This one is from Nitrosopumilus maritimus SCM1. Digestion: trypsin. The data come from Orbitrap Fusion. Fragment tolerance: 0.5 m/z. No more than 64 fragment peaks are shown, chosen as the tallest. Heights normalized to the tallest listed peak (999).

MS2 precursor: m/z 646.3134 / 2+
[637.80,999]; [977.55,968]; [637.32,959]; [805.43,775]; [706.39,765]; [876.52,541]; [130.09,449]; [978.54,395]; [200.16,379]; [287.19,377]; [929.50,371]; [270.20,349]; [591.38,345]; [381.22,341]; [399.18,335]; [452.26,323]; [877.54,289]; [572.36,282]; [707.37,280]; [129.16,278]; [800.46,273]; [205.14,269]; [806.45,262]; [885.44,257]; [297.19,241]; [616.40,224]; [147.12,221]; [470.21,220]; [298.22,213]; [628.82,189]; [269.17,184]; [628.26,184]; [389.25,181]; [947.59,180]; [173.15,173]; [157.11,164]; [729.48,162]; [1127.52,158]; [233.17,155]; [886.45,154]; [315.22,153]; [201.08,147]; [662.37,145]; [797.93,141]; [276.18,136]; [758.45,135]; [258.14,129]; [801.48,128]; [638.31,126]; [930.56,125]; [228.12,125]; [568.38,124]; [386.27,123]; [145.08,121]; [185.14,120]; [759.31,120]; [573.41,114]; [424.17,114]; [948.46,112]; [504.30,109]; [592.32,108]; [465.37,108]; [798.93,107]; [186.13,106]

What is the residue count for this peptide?
Residues: 11.

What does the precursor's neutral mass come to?
1290.612 Da = 2 × (m/z − 1.00728).

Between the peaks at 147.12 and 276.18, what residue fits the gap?
It works out to 129.06, which fits glutamate (E) (residue mass 129.04).

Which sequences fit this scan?
QWTAVDSDIEK [99%]

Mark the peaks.
precursor-18^2 637.80 | y9 977.55 | y7 805.43 | y6 706.39 | y8 876.52 | y9 iso1 978.54 | a2 287.19 | y5 591.38 | b3-17 399.18 | y8 iso1 877.54 | y6 iso1 707.37 | y1-18 129.16 | y7 iso1 806.45 | b8-18 885.44 | b2-18 297.19 | y1 147.12 | b4-17 470.21 | y3 389.25 | b10-18 1127.52 | b2 315.22 | y2 276.18 | b5-18 568.38 | y4 504.30 | y5 iso1 592.32

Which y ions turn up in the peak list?
y1, y2, y3, y4, y5, y6, y7, y8 and y9.

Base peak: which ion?
At m/z 637.80 the ion is precursor-18^2, which denotes the whole peptide after loss of water.

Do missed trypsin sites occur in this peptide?
No, none.

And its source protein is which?
Glycosyl hydrolase BNR repeat-containing protein (Nmar_1660, A9A1P1), residues 209 to 219.